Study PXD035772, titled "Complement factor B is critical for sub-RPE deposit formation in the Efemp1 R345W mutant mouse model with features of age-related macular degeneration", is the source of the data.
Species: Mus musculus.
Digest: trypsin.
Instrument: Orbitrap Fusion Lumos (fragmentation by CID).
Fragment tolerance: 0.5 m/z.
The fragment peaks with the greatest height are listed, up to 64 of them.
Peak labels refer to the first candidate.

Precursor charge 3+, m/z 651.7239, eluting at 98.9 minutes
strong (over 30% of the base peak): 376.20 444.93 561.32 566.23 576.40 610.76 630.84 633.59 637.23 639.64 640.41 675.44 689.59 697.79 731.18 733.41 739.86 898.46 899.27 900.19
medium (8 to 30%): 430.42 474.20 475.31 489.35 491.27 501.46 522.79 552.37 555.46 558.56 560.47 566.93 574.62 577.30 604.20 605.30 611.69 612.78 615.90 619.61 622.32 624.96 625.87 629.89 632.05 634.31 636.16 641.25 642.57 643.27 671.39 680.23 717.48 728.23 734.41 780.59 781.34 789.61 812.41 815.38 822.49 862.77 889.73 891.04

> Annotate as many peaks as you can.
y(1) +K[TMT6plex] 376.20; y(2) +V 475.31; y(3) +T 576.40; y(4) +V 675.44; y(5) +F 822.49; y(9)++ 633.59; b(4)++ 444.93; b(6)++ +NE 566.23; b(7)++ +F 639.64; b(8)++ +V 689.59; b(9)++ +T 739.86; b(10)++ +V 789.61; b(2)-NH3 671.39; y(3) isotope 577.30

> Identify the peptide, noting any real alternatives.
[TMT6plex]-TK[TMT6plex]AENEFVTVK[TMT6plex]
Match confidence: 0.99
Competing matches: none